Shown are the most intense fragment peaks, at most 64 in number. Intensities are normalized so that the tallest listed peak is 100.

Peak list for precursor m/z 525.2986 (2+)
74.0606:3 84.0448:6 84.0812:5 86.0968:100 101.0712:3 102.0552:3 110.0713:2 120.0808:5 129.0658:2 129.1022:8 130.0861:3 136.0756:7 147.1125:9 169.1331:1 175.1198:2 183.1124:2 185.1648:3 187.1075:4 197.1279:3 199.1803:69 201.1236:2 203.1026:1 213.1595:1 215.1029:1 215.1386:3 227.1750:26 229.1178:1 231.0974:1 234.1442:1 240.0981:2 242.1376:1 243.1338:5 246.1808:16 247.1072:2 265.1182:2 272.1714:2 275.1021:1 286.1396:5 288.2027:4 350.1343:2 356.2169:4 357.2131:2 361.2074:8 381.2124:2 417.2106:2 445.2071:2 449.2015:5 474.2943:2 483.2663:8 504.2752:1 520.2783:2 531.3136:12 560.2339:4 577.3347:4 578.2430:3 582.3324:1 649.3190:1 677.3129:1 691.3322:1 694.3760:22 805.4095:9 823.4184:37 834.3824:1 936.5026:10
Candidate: LLEYGLDVK (0.99)
Molecular formula: C49H80N10O15
Mass error: +2.1 ppm
Cleavages seen: 8 of 8
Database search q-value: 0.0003
Precursor neutral mass: 1048.583 Da
Peak identities:
mz,ion
147.11,y1
246.18,y2
361.21,y3
474.29,y4
531.31,y5
694.38,y6
823.42,y7
936.50,y8
227.18,b2
356.22,b3
129.10,y1-H2O
130.09,y1-NH3
805.41,y7-H2O
199.18,a2
187.11,internal DV-CO
201.12,internal LD-CO
215.10,internal DV
215.14,internal LE-CO
229.12,internal LD
243.13,internal LE
286.14,internal GLD
350.13,internal EYG
449.20,internal YGLD
84.04,immonium E-H2O
84.08,immonium K-NH3
86.10,immonium L/I
102.06,immonium E
136.08,immonium Y

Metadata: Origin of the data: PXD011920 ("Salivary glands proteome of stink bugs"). Comparative proteomics of salivary glands from two phytophagous stink bugs, the invasive brown marmorated stink bug and the native southern green stink bug, to characterise salivary proteins potentially involved in plant-insect interactions. Salivary glands were dissected from mature females of each species and analysed by LC-MS/MS. Sample details: material: salivary glands (mature females); extract: soluble protein, trypsin digest. Digestion was done with trypsin. Note that the instrument was Q Exactive Plus.